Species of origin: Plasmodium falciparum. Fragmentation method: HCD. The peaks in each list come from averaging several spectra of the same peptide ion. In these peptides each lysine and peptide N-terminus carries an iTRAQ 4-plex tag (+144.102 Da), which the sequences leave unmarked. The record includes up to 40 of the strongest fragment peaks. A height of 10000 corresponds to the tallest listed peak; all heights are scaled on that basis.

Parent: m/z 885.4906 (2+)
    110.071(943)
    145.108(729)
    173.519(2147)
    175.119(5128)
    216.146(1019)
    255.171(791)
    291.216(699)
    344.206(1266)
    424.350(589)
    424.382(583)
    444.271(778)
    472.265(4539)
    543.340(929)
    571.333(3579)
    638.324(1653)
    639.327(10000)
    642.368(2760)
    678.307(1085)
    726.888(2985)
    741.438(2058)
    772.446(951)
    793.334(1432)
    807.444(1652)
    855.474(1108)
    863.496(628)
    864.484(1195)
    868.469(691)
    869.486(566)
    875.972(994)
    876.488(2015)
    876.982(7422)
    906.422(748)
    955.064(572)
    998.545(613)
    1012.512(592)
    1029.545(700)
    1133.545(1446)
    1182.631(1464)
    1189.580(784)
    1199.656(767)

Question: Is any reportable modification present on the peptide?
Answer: No modification to report.

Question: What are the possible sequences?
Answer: AQQVAVQEQEIARR
How sure: 99%

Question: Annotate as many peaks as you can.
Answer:
145.108	tag ion
175.119	y1
216.146	b1
344.206	b2
444.271	a3
472.265	b3
543.340	a4
571.333	b4
642.368	b5
741.438	b6
772.446	y6
869.486	b7
876.488	precursor-H2O²⁺
876.982	precursor-NH3²⁺
998.545	b8
1012.512	y8-NH3
1029.545	y8
1182.631	y10-NH3
1199.656	y10

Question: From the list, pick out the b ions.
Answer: b1, b2, b3, b4, b5, b6, b7 and b8.